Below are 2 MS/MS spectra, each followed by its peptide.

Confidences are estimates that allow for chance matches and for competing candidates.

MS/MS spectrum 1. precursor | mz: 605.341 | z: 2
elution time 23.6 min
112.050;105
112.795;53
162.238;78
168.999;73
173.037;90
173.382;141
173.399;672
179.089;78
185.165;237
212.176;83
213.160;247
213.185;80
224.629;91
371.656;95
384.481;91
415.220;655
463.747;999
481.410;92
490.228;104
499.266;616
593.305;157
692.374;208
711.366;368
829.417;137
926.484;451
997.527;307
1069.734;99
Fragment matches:
y(7): 593.31
y(8) +V: 692.37
y(9)(2+) +H: 415.22
y(10) +P: 926.48
y(10)(2+): 463.75
y(11) +A: 997.53
y(11)(2+): 499.27
b(2) +VI: 213.16
a(2): 185.17
Top candidate: VIAPHVGGAFGGK (prob. 90%)
PTMs: none; Chemical formula: C56H88N16O14; Bond coverage: 5 of 12

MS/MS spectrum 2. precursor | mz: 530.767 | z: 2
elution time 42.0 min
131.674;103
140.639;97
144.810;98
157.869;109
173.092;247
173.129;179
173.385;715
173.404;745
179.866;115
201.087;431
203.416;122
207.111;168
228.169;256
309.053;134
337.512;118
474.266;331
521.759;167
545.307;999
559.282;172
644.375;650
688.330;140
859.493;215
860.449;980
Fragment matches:
y(4): 474.27
y(5) +A: 545.31
y(6) +V: 644.38
y(8) +SE: 860.45
b(2) +AE: 201.09
a(2): 173.09
prec-H2O(2+): 521.76
Top candidate: AESEVAALDR (prob. 90%)
PTMs: none; Chemical formula: C43H73N13O18; Bond coverage: 4 of 9

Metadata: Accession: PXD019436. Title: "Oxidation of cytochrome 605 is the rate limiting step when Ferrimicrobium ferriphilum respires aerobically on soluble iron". Organism(s): Ferrimicrobium acidiphilum DSM 19497. The sample: run type: fraction series; strain: DSM 19497; material: cells; fraction: basic reverse phase fraction 12. The proteins had been digested by trypsin. Acquired on Orbitrap Fusion with HCD.